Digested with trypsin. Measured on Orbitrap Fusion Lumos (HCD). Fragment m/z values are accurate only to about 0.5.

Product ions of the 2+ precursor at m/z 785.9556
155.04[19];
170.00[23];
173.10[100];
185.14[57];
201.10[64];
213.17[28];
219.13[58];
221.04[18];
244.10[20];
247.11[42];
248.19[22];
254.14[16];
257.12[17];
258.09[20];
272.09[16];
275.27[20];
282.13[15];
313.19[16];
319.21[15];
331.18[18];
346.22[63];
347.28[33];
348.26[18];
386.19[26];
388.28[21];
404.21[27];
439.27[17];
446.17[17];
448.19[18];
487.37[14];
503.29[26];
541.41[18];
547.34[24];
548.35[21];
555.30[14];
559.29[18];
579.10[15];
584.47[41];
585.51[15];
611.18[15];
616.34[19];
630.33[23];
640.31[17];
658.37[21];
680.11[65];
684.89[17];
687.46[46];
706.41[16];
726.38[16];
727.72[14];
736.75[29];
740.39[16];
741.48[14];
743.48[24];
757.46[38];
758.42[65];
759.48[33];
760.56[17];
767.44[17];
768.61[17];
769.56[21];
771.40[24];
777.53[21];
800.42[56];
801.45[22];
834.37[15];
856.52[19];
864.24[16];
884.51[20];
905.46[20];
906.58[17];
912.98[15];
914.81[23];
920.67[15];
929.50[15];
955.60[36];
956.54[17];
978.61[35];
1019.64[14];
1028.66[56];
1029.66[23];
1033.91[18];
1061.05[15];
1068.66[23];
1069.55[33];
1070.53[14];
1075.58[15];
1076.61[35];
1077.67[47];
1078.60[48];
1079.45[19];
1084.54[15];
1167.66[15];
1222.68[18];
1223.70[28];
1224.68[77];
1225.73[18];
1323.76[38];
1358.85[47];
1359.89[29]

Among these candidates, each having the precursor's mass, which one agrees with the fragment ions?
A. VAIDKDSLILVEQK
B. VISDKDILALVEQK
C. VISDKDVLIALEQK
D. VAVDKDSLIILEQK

Select B (VISDKDILALVEQK). Per candidate, the matched b and y ions number 10 for A, 20 for B, 12 for C and 8 for D.

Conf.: 99%
Matched peaks: [(680.11, "y12 2+"), (185.14, "a2"), (1028.66, "y9"), (800.42, "y7"), (1358.85, "y12"), (687.46, "y6"), (584.47, "b11 2+"), (955.60, "b9"), (1359.89, "y12 iso1"), (213.17, "b2"), (404.21, "y3"), (503.29, "y4"), (771.40, "b7"), (743.48, "a7"), (1029.66, "y9 iso1"), (1068.66, "b10"), (630.33, "a6"), (801.45, "y7 iso1"), (658.37, "b6"), (275.27, "y2"), (884.51, "b8"), (616.34, "y5"), (956.54, "b9 iso1"), (640.31, "b6-H2O"), (579.10, "y10 2+"), (1167.66, "b11"), (282.13, "b3-H2O")]